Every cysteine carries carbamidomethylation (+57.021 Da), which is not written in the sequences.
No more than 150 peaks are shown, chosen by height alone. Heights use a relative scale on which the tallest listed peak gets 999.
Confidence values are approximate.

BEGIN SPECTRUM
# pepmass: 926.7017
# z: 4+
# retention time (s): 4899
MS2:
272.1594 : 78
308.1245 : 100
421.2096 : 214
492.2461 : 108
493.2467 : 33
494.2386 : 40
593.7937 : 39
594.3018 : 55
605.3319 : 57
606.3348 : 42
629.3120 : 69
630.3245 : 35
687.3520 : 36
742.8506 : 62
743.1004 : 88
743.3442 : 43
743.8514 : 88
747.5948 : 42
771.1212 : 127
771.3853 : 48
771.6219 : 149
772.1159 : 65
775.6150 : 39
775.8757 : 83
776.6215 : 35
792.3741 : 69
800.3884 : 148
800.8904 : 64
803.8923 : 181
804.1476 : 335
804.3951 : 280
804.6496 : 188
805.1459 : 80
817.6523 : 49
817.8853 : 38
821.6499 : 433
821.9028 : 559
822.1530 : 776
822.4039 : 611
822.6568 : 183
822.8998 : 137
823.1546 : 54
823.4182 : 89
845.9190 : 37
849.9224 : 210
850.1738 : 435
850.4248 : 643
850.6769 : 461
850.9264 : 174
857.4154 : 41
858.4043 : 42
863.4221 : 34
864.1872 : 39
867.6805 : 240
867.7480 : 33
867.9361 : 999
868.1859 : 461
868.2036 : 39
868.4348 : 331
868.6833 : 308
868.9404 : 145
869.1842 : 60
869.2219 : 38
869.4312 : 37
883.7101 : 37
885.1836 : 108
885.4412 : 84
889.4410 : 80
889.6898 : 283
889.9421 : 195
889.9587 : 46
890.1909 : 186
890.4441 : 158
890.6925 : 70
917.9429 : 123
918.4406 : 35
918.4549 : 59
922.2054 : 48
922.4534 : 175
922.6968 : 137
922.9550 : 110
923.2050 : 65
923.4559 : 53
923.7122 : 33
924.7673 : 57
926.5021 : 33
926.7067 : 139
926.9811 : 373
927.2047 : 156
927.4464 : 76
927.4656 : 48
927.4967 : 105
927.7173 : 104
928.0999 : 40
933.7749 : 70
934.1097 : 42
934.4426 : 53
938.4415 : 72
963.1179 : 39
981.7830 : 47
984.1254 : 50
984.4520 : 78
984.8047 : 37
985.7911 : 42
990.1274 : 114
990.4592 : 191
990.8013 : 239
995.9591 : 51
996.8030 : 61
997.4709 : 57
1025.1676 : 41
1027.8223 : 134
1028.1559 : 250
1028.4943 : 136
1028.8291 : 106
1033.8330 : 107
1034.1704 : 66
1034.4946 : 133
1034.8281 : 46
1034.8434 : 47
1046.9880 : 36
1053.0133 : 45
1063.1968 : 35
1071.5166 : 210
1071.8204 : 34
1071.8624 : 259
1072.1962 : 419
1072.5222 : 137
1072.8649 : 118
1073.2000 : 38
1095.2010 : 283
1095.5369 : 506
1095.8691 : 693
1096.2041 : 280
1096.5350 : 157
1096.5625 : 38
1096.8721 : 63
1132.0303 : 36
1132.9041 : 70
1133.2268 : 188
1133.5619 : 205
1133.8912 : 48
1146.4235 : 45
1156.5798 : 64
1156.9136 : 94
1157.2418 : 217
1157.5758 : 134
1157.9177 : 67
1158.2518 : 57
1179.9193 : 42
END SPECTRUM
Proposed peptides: {"YGVKPHDIFEANDLFENTNHTQVQSTLLALASM": "high, 90%"}
Modifications: none; Elemental formula: C164H251N43O53S; Theoretical neutral mass: 3702.7988 Da; Precursor mass error: -5.7 ppm; Matched intensity: 21%; Backbone bonds with an ion: 10 of 32; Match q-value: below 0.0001; Protein match: Calponin-1 (CNN1, P51911); Protein's organism: Homo sapiens; Specificity: one end was not made by the enzyme; Residues whose order the peaks leave open: Y1-E10, N12-D13, F15-E16, N17-L27, S32-M33
Peak labels:
m/z 308.1245: y3
m/z 421.2096: y4
m/z 492.2461: y5
m/z 605.3319: y6
m/z 1053.0133: y19^2
m/z 593.7937: b10^2
m/z 629.3120: b11^2
m/z 743.8514: b13^2
m/z 800.3884: b14^2
m/z 938.4415: b16^2
m/z 1033.8330: b27^3
m/z 1071.5166: b28^3
m/z 1095.2010: b29^3
m/z 1132.9041: b30^3
m/z 1156.5798: b31^3
m/z 922.2054: p-18^4
m/z 922.4534: p-17^4
m/z 926.7067: p^4
m/z 493.2467: y5 13C
m/z 606.3348: y6 13C
m/z 800.8904: b14^2 13C
m/z 922.6968: p-17^4 13C
m/z 922.9550: p-17^4 13C2
m/z 923.2050: p-17^4 13C3
m/z 1034.1704: b27^3 13C
m/z 1095.5369: b29^3 13C
m/z 1095.8691: b29^3 13C2
m/z 1096.2041: b29^3 13C3
m/z 1156.9136: b31^3 13C
m/z 1157.2418: b31^3 13C2
m/z 1157.5758: b31^3 13C3

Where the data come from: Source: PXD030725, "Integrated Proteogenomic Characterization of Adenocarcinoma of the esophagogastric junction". The biological source of the sample is Homo sapiens. The sample: material: esophagogastric junction tissue. Proteins were digested with trypsin. The data come from autoflex.